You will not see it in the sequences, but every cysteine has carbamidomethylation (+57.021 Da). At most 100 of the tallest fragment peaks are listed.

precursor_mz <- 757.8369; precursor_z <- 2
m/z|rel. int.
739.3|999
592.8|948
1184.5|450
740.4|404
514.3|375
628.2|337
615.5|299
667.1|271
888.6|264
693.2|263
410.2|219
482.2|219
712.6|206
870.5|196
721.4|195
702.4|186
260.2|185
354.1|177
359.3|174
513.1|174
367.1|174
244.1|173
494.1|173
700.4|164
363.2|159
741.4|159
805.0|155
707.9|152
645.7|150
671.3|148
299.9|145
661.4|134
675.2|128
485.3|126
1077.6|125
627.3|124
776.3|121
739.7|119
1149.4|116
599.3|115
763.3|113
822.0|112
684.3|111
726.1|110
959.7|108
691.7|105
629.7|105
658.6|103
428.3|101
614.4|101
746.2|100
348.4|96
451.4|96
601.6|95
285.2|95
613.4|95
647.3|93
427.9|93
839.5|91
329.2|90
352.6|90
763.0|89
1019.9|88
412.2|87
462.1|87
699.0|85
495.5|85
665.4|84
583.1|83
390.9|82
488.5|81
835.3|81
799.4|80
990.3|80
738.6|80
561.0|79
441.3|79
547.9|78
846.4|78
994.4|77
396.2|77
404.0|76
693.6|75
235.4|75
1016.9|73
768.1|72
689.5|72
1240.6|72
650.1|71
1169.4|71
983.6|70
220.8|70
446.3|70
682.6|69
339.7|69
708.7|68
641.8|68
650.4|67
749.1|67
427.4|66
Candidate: SDGAPAGANEPSDAAGK
Reliability: firm
Also possible: none in contention
PTMs: none | Monoisotopic mass: 1513.6645 Da | Precursor mass error: -3.5 ppm | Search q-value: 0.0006 | From protein: non-specific serine/threonine protein kinase (AB1Y20_001499, A0AB34K9Q5) | Protein positions: 780-796 | Taxon: Prymnesium parvum | Observed mass: 1513.659 Da | Order not shown by the fragments: S1-G3, A6-G7, N9-E10, P11-D13, A15-K17
Labelled peaks: 260.2 (b3); 410.2 (b5-H2O); 428.3 (b5); 592.8 (y13^2+); 627.3 (b8); 628.2 (y14^2+); 749.1 (p-H2O^2+); 870.5 (b10); 888.6 (y9); 959.7 (y10); 1169.4 (b13); 1184.5 (y13); 1240.6 (b14)

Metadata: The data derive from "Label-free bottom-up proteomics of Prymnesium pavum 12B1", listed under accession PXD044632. The sample analysed here came from Prymnesium parvum. Sample details: strain: 12B1; material: lyophilized cell pellet; extract: tryptic peptides (urea/SDS lysate). The protease here was trypsin. MS instrument: Orbitrap Fusion | fragmentation: CID. Expect fragment mass errors of up to 0.5 m/z.